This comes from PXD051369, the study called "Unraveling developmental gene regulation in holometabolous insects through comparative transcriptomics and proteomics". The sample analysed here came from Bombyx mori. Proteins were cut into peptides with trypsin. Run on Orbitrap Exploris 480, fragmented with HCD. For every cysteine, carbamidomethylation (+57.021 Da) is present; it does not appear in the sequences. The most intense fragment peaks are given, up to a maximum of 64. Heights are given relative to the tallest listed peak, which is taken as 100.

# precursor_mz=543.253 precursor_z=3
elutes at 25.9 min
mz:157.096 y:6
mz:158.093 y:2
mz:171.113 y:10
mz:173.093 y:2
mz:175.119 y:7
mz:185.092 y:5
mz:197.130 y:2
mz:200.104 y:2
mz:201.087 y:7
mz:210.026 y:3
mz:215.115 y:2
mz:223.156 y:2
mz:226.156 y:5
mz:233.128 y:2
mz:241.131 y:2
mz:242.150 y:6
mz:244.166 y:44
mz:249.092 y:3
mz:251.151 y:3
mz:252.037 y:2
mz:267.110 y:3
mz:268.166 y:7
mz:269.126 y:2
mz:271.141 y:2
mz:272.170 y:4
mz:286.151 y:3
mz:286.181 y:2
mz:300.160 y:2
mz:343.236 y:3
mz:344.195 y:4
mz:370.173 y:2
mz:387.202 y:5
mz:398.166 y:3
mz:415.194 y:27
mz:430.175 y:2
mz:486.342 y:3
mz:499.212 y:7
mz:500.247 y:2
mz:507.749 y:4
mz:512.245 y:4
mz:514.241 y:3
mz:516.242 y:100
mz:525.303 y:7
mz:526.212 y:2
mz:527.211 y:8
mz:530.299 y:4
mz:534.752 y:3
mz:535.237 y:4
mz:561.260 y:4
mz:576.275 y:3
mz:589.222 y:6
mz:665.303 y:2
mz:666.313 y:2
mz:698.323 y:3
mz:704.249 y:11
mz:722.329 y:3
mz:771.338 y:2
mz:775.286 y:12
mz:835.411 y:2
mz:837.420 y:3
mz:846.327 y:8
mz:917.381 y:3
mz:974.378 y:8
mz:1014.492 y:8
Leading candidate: SPYEHPDDDRATPK, 90%
PTMs: none
Monoisotopic mass: 1626.7274 Da
Bonds covered: 6 of 13
Measured neutral mass: 1626.737 Da
Residues whose order the peaks leave open: Y3-E4, P6-D8, D9-T12, P13-K14
Labelled peaks: y(2) at 244.166; y(6)²⁺ at 344.195; y(9) at 1014.492; y(9)²⁺ at 507.749; y(10)²⁺ at 576.275; y(12)²⁺ at 722.329; y(13)³⁺ at 514.241; b(2) at 185.092; y(2)-H2O at 226.156; a(2) at 157.096